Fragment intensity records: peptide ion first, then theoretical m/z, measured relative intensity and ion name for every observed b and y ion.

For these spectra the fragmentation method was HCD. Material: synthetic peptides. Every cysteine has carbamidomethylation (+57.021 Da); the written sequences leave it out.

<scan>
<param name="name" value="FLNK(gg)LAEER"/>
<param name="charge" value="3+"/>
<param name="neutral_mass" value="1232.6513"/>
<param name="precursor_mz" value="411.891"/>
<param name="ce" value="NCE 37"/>
<masses>175.119 261.160 304.162 375.203 433.204 504.241 617.325 859.463 973.506</masses>
<heights>0.57 0.20 0.57 0.04 0.36 1.00 0.56 0.07 0.03</heights>
<ion>"y1" "b2" "y2" "b3" "y3" "y4" "y5" "y6" "y7"</ion>
</scan>

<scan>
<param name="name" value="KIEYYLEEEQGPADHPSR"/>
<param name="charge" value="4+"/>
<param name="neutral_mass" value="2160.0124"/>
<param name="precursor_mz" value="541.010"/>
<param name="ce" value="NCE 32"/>
<masses>175.119 180.106 242.186 248.635 260.465 262.151 306.148 322.158 341.667 359.204 371.229 390.193 405.723 418.704 451.201 482.733 496.263 534.292 547.255 611.290 611.776 663.317 676.297 682.327 691.827 697.356 732.839 779.379 810.440 836.401 939.482 964.460 1068.525 1197.567</masses>
<heights>0.13 0.01 0.05 0.08 0.06 0.05 0.06 0.02 0.07 0.84 0.09 0.46 0.02 1.00 0.06 0.15 0.69 0.28 0.16 0.24 0.29 0.02 0.22 0.15 0.01 0.82 0.03 0.26 0.41 0.39 0.20 0.05 0.09 0.03</heights>
<ion>"y1" "y3++" "b2" "y4++" "y7+++" "y2" "y5++" "y9+++" "y6++" "y3" "b3" "y7++" "b6++" "y8++" "y12+++" "y9++" "y4" "b4" "y10++" "y5" "y11++" "b10++" "y12++" "y6" "b11++" "b5" "y13++" "y7" "b6" "y8" "b7" "y9" "b8" "b9"</ion>
</scan>

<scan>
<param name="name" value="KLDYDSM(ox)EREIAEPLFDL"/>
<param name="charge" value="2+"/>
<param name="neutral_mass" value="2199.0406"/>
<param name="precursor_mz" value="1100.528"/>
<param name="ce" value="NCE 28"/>
<masses>132.102 242.186 247.129 357.213 394.197 507.281 520.277 604.334 635.304 698.824 733.377 734.343 798.864 804.414 847.391 903.933 977.467 998.414 1034.980 1396.641 1467.678 1596.721</masses>
<heights>0.02 0.05 0.02 0.15 0.11 0.02 0.03 1.00 0.20 0.03 0.11 0.07 0.35 0.03 0.24 0.54 0.48 0.03 0.68 0.06 0.03 0.07</heights>
<ion>"y1" "b2" "y2" "b3" "y3" "y4" "b4" "y5" "b5" "b11++" "y6" "b12++" "b13++" "y7" "b14++" "b15++" "b16++" "b8" "b17++" "b11" "b12" "b13"</ion>
</scan>

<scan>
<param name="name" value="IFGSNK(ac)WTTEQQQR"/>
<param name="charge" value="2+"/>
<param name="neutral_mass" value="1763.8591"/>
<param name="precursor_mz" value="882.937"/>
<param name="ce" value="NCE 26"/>
<masses>175.119 261.160 303.178 318.181 405.213 431.236 519.256 559.295 623.812 680.834 688.337 689.362 724.350 752.861 789.385 826.395 875.441 890.433 976.489 1076.512 1077.536 1206.579 1246.617 1334.638 1360.660 1447.692 1462.696 1504.714 1651.782</masses>
<heights>0.11 0.13 0.13 0.08 0.03 0.18 0.09 0.27 0.04 0.04 0.24 0.19 0.03 0.14 0.47 0.22 0.11 1.00 0.04 0.96 0.19 0.02 0.21 0.02 0.12 0.06 0.01 0.23 0.01</heights>
<ion>"y1" "b2" "y2" "b3" "b4" "y3" "b5" "y4" "y9++" "y10++" "y5" "b6" "y11++" "y12++" "y6" "y13++" "b7" "y7" "b8" "y8" "b9" "b10" "y9" "b11" "y10" "y11" "b12" "y12" "y13"</ion>
</scan>